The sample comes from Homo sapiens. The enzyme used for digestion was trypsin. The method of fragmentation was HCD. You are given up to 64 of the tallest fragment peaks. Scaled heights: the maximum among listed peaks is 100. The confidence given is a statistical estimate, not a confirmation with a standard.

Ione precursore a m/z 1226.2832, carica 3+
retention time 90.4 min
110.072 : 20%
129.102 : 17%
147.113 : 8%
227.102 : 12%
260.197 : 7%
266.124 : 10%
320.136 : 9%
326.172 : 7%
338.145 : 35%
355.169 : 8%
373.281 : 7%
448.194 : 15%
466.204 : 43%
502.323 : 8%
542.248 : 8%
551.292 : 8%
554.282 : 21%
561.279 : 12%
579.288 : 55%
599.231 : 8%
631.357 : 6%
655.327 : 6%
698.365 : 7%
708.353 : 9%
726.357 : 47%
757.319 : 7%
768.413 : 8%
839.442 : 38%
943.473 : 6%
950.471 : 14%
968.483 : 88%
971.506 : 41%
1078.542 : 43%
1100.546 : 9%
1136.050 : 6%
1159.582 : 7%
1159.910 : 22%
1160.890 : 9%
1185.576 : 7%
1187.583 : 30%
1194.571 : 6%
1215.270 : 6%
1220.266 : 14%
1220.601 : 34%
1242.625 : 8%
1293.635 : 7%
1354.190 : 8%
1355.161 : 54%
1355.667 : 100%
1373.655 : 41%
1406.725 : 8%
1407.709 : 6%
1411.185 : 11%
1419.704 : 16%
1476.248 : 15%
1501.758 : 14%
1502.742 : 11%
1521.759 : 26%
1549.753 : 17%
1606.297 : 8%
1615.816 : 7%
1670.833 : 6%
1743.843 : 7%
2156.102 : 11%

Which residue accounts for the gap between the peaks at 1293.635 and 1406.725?
A difference of 113.090 is observed; it matches leucine or isoleucine (L/I), residue mass 113.084.

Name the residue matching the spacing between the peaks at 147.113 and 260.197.
Gap of 113.084 observed, consistent with residue mass 113.084 for leucine or isoleucine (L/I).

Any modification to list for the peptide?
No, none.

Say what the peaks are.
147.11: y1
260.20: y2
373.28: y3
502.32: y4
971.51: y8
1100.55: y9
1187.58: y10
1373.66: y11
1501.76: y12
1078.54: y18^2
1136.05: y19^2
1419.70: y24^2
1476.25: y25^2
1159.58: y29^3
338.15: b3
466.20: b4
579.29: b5
726.36: b6
839.44: b7
968.48: b8
1194.57: b10
1293.64: b11
1406.73: b12
1521.76: b13
129.10: y1-H2O
1411.19: y24-NH3^2
320.14: b3-H2O
448.19: b4-H2O
561.28: b5-H2O
708.35: b6-H2O
355.17: b6-NH3^2
950.47: b8-H2O
551.29: a5
698.37: a6
1220.27: parent-H2O^3
1220.60: parent-NH3^3
227.10: int EP
266.12: int HQ
326.17: int PEV
542.25: int PESVE
554.28: int PEVLD
599.23: int PNEEE
655.33: int PESVEL
110.07: imm. H
1159.91: y29^3 isotope

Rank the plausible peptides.
- EAHQLFLEPEVLDPESVELKWSEPNEEELIK (prob. 99%)